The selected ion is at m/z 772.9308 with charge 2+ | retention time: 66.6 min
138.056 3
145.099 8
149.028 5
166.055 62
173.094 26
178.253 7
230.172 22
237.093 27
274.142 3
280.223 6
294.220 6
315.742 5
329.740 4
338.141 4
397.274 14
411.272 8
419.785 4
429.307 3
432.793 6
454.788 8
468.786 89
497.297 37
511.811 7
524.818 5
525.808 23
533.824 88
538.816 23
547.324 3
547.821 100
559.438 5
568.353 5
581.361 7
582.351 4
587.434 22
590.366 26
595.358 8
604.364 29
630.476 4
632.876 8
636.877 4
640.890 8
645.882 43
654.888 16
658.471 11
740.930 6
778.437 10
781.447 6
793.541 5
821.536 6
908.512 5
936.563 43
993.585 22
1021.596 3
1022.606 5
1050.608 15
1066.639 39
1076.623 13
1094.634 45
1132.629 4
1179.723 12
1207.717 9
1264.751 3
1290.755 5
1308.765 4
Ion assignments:
* 166.055 = y1 +M(+15.99)
* 237.093 = y2 +A
* 338.141 = y3 +T
* 587.434 = b1 +(+229.16)-K(+229.16)
* 658.471 = b2 +A
* 821.536 = b3 +Y
* 936.563 = b4 +D
* 993.585 = b5 +G
* 497.297 = b5²⁺
* 1094.634 = b6 +T
* 547.821 = b6²⁺
* 1207.717 = b7 +I
* 604.364 = b7²⁺
* 1308.765 = b8 +T
* 654.888 = b8²⁺
* 173.094 = y2-CH4SO
* 274.142 = y3-CH4SO
* 1076.623 = b6-H2O
* 538.816 = b6-H2O²⁺
* 595.358 = b7-H2O²⁺
* 1290.755 = b8-H2O
* 645.882 = b8-H2O²⁺
* 559.438 = a1
* 630.476 = a2
* 793.541 = a3
* 1066.639 = a6
* 1179.723 = a7
* 740.930 = parent-CH4SO²⁺
* 230.172 = cleaved tag
Sequence: (+229.16)-K(+229.16)AYDGTITAM(+15.99) (0.99)
Chemical formula: C62[13C]8H115N13[15N]2O21S; Calculated mass: 1543.8322 Da; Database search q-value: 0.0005; Species: Desulfitobacterium hafniense; Observed mass: 1543.847 Da; Order not shown by the fragments: none

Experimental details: The sample is from Desulfitobacterium hafniense DCB-2. Conditions of this sample: strain: DCB-2; material: cells; extract: OFF-Gel peptide fraction; fraction: 06. Protease used: trypsin. Which instrument and fragmentation? Orbitrap Fusion Lumos and HCD.